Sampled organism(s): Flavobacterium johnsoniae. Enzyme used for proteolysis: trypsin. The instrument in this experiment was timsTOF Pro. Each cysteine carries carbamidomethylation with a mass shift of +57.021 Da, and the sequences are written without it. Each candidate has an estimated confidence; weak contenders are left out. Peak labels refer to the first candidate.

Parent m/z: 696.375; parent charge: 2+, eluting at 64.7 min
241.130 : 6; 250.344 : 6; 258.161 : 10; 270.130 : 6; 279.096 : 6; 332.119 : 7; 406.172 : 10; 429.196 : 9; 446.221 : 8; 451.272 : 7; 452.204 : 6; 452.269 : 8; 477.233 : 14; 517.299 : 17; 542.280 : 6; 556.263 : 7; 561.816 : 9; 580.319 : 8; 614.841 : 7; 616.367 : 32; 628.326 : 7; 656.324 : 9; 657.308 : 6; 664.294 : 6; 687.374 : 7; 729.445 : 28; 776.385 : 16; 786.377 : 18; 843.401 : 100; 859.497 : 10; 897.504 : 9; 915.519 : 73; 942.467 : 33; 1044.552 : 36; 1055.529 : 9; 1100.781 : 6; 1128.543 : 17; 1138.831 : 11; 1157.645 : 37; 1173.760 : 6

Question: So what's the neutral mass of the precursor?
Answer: With 1.00728 as the proton mass, (m/z − 1.00728) × 2 = 1390.735 Da.

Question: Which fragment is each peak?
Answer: 517.299 is y4; 616.367 is y5; 729.445 is y6; 915.519 is y8; 1044.552 is y9; 1157.645 is y10; 614.841 is y11++; 477.233 is b4; 776.385 is b7; 897.504 is y8-H2O; 687.374 is precursor-H2O++; 429.196 is internal LEGE

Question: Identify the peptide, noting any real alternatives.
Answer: YALEGELVEQIK (confident)
Probably co-isolated: TYWVGGYDYIR, charge 2, m/z 696.83; its peaks: 786.377 is y6; 843.401 is y7; 942.467 is y8; 1128.543 is y9